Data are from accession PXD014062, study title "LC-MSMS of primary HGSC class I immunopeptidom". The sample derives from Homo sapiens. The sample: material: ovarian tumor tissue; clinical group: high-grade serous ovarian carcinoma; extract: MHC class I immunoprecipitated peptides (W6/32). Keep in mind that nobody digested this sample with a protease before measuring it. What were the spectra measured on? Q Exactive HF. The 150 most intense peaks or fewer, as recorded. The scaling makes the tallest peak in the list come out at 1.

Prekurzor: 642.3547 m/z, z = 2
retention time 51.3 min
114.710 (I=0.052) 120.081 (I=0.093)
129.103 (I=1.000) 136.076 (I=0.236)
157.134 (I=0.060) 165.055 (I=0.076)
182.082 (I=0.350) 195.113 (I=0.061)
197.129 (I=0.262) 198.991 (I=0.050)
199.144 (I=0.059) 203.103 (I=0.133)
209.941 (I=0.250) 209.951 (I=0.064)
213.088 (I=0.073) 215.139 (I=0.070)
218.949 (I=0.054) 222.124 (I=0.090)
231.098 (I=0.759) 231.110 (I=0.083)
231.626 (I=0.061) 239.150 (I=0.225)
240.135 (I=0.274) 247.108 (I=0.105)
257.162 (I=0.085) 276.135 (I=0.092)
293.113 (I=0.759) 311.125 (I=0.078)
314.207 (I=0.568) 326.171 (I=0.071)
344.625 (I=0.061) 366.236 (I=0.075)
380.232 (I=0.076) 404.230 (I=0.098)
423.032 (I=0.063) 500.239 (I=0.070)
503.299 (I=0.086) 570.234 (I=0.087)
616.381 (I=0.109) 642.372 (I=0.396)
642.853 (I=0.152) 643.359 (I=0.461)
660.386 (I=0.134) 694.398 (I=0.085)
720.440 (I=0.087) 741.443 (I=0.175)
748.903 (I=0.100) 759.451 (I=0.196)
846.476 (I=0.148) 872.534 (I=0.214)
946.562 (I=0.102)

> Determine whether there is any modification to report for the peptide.
No, there is none to report.

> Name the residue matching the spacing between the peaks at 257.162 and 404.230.
The spacing comes out at 147.068. That corresponds to phenylalanine (F), residue mass 147.068.

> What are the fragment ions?
182.082 y1 | 311.125 y2 | 257.162 b2 | 404.230 b3 | 660.386 b5 | 759.451 b6 | 380.232 b6^2 | 872.534 b7 | 293.113 y2-18 | 239.150 b2-18 | 240.135 b2-17 | 741.443 b6-18 | 314.207 int VIT | 503.299 int FQKV | 120.081 imm(F) | 136.076 imm(Y)

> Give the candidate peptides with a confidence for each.
* KQFQKVITEY - firm, 99%

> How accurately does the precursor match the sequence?
The theoretical m/z is 642.3533, which gives an error of +2.1 ppm.

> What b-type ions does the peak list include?
b2, b3, b5, b6 and b7.

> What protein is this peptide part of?
Staphylococcal nuclease domain-containing protein 1 (SND1, Q7KZF4), residues 869 to 878.

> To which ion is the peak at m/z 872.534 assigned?
m/z 872.534 is identified as b7, representing the first 7 residues (KQFQKVI), charge 1+.